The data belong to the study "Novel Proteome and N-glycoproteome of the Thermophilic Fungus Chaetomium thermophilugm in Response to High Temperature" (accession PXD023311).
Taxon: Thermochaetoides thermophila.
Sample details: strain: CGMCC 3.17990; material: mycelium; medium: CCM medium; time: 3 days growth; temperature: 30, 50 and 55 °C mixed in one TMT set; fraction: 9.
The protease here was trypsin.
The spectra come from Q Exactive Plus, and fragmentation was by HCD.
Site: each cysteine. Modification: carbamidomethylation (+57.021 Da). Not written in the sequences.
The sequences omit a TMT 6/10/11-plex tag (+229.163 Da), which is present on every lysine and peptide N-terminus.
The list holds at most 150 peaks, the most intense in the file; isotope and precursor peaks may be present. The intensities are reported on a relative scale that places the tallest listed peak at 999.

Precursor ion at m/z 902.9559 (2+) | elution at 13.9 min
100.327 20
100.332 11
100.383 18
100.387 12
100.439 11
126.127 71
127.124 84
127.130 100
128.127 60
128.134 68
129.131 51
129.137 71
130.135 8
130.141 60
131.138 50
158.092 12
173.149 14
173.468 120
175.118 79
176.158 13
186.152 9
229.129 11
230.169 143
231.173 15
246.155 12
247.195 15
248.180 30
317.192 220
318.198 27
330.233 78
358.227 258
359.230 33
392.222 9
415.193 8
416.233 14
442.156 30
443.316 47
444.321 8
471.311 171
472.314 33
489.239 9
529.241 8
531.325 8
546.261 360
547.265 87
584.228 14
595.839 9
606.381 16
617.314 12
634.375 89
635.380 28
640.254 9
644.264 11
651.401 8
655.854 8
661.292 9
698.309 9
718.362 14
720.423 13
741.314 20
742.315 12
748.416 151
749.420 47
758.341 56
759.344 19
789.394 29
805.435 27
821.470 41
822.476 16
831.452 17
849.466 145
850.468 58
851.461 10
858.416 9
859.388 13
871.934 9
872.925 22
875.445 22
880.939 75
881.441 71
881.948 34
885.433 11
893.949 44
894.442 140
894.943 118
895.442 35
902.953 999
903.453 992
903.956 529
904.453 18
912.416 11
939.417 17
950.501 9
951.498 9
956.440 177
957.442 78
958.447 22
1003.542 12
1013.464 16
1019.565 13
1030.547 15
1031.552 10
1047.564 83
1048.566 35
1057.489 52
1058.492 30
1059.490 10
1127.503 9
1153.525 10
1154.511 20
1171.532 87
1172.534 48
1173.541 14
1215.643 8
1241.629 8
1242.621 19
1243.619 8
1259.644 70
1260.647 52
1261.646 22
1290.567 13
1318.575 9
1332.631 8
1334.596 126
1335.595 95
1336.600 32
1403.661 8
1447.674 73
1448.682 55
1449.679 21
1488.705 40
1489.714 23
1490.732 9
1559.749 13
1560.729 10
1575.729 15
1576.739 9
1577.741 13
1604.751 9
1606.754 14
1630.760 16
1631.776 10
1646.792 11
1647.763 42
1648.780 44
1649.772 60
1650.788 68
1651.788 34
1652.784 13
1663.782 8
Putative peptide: QIYNTPTPDGGDAAR
Estimated confidence: confident
PTMs: only the fixed ones
Theoretical neutral mass: 1803.8954 Da
Share of listed intensity explained: 85%
Species: Chaetomium thermophilum
Fragment annotation:
precursor(2+): 902.953
precursor(2+)+i: 903.453
precursor(2+)+2i: 903.956
y6: 546.261
b1: 358.227
y3: 317.192
y10: 956.440
b2: 471.311
b4: 748.416
b5: 849.466
tag ion: 230.169
precursor-NH3(2+): 894.442
y13: 1334.596
precursor-NH3(2+)+i: 894.943
reporter ion: 127.130
y13+i: 1335.595
b3: 634.375
y6+i: 547.265
y12: 1171.532
reporter ion: 127.124
b7: 1047.564
y1: 175.118
a1: 330.233
y10+i: 957.442
y14: 1447.674
reporter ion: 129.137
reporter ion: 126.127
b9: 1259.644
reporter ion: 128.134
reporter ion: 130.141
reporter ion: 128.127
b5+i: 850.468
y8: 758.341
y14+i: 1448.682
y11: 1057.489
b9+i: 1260.647
reporter ion: 129.131
reporter ion: 131.138
y12+i: 1172.534
b4+i: 749.420
a2: 443.316
precursor-H2O(2+): 893.949
a5: 821.470
b12: 1488.705
b7+i: 1048.566
precursor-NH3(2+)+2i: 895.442
b1+i: 359.230
b2+i: 472.314
y13+2i: 1336.600
y11+i: 1058.492
PDGGD internal: 442.156
b3+i: 635.380
y3+i: 318.198
b12+i: 1489.714
y10+2i: 958.447
b9+2i: 1261.646
y14+2i: 1449.679
y8-NH3: 741.314
y12-NH3: 1154.511
b9-NH3: 1242.621
y8+i: 759.344
precursor(2+)+3i: 904.453
b5-H2O: 831.452
y10-NH3: 939.417
a5+i: 822.476
a3: 606.381
tag ion+i: 231.173
y12+2i: 1173.541
y9: 859.388
b13: 1559.749
a7: 1019.565
a4: 720.423
y2: 246.155
y1-NH3: 158.092
y8-NH3+i: 742.315
y2-NH3: 229.129
y7-NH3: 644.264
y11+2i: 1059.490
y12-H2O: 1153.525
y7: 661.292
y5: 489.239
reporter ion: 130.135
a2+i: 444.321
b9-H2O: 1241.629
y4-NH3: 415.193
b9-NH3+i: 1243.619